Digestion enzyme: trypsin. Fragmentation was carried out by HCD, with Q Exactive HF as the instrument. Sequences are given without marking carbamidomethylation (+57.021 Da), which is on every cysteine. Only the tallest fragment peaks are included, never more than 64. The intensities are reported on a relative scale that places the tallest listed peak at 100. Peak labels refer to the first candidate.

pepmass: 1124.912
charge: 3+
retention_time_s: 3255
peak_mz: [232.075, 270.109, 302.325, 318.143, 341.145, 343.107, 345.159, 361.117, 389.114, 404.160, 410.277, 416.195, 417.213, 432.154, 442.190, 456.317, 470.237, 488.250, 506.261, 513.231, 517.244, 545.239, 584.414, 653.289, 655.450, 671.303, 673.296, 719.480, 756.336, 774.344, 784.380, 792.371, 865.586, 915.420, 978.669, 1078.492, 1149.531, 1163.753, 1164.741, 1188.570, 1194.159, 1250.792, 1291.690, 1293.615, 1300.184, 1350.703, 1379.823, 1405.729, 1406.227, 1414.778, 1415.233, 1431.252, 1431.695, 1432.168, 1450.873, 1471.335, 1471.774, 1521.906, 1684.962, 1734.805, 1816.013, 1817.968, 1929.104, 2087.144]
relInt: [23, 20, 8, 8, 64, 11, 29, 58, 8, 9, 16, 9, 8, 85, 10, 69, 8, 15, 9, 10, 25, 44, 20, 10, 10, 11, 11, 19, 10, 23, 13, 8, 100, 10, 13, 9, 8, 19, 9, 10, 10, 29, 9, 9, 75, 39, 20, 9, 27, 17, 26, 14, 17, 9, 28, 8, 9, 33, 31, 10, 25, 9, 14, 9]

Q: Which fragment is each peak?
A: y4 at 456.317; y5 +K at 584.414; y6 +A at 655.450; y8 +PL at 865.586; y9 +I at 978.669; y11 +GQ at 1163.753; y12 +S at 1250.792; y13 +E at 1379.823; y14 +A at 1450.873; y15 +A at 1521.906; y16 +Y at 1684.962; y17 +M at 1816.013; y18 +L at 1929.104; y20 +SA at 2087.144; y23^2 +TQA at 1194.159; y25^2 +PD at 1300.184; y26^2 +T at 1350.703; b3 +AEC at 361.117; b4 +A at 432.154; b5 +I at 545.239; b6 +Q at 673.296; b7 +T at 774.344; y25-NH3^2 at 1291.690; y27-H2O^2 at 1405.729; y27-NH3^2 at 1406.227; b3-H2O at 343.107; b7-H2O at 756.336; a4 at 404.160; a5 at 517.244; int. CA at 232.075; int. CAI at 345.159; int. PLAK at 410.277; int. QTPD at 442.190; int. PDTQA at 513.231

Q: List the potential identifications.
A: AECAIQTPDTQASALMYAAESGQIPLAKPLVK
ID confidence: very strong, 98%